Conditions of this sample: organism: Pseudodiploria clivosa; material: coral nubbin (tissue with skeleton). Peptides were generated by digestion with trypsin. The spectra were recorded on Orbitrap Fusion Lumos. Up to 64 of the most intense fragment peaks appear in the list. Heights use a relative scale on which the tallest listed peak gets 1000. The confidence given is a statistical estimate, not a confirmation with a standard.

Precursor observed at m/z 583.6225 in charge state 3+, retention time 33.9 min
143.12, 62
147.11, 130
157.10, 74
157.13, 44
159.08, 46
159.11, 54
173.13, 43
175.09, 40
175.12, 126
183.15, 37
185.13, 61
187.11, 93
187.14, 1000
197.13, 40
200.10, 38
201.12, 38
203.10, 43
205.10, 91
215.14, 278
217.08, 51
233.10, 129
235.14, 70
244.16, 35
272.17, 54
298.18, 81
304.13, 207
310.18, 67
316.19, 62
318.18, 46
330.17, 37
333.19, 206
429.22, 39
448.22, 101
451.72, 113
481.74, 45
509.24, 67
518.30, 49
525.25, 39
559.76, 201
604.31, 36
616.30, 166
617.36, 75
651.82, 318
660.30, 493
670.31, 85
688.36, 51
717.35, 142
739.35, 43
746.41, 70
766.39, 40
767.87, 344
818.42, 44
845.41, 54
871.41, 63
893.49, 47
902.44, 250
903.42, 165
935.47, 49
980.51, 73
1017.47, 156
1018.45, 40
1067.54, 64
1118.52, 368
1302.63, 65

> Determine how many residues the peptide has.
Length: 17 residues.

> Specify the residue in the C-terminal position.
Arginine, symbol R.

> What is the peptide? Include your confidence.
TLTMAITDGGKPDN(+0.98)TGR, 99%

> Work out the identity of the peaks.
ion	m/z
y(1) +R	175.12
y(3) +TG	333.19
y(4) +N(+0.98)	448.22
y(6) +PD	660.30
y(8) +GK	845.41
y(9) +G	902.44
y(9)^2	451.72
y(10) +D	1017.47
y(10)^2	509.24
y(11) +T	1118.52
y(11)^2	559.76
y(12)^2 +I	616.30
y(13) +A	1302.63
y(13)^2	651.82
y(14)^2 +M	717.35
y(15)^2 +T	767.87
b(2) +TL	215.14
b(3) +T	316.19
b(2)-H2O	197.13
b(3)-H2O	298.18
b(4)-H2O	429.22
a(2)	187.14
int. AI-CO	157.13
int. TG	159.08
int. AI	185.13
int. TM-CO	205.10
int. TD	217.08
int. TM	233.10
int. TMA	304.13
int. ITD	330.17

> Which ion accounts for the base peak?
The peak at m/z 187.14 is a(2): the first 2 residues (TL), charge 1+, minus CO.

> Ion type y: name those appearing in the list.
y1, y3, y4, y6, y8, y9, y10, y11, y12, y13, y14 and y15.

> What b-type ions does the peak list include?
b2 and b3.